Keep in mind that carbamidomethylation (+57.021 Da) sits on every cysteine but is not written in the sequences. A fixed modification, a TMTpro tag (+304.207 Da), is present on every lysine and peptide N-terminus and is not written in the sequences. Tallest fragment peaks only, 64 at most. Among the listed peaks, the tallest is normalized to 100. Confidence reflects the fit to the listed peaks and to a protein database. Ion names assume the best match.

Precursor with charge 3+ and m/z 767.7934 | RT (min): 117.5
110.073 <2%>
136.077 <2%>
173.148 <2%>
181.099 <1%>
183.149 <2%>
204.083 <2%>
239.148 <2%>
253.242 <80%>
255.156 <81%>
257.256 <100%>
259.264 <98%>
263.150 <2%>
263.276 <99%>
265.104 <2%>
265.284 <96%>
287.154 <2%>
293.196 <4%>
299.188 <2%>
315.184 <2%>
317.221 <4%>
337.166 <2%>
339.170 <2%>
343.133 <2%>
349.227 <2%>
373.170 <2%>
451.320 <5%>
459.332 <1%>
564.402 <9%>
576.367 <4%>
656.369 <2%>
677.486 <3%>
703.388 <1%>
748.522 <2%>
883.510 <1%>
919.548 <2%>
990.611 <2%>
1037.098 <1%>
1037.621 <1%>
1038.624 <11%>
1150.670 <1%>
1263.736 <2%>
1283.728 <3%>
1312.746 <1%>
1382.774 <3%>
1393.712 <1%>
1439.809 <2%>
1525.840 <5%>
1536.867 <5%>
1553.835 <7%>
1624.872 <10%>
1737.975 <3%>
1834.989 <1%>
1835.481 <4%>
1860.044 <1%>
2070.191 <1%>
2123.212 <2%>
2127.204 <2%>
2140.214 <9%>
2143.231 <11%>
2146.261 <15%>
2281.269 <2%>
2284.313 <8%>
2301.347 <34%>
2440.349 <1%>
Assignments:
- y1, 451.320
- y2, 564.402
- b5(2+), 656.369
- y3, 677.486
- y4, 748.522
- y7, 990.611
- b3, 1038.624
- y8, 1150.670
- y9, 1263.736
- b6, 1382.774
- b7, 1439.809
- a8, 1525.840
- b8, 1553.835
- b9, 1624.872
- b10, 1737.975
- precursor, 2301.347
First choice: KWDICAGNAILK (90%)
Molecular formula: C86[13C]21H176N20[15N]6O26S
Theoretical neutral mass: 2300.3496 Da
Intensity explained: 13%
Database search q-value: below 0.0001
Neutral mass: 2300.358 Da

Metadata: Taxonomy: Cricetulus griseus. Sample details: run type: fraction series; strain: CHO-K1 GS; material: cells; extract: tryptic peptides, high pH reversed-phase fraction; fraction: fraction 4. The protease used was trypsin. The measurements were made on timsTOF Pro.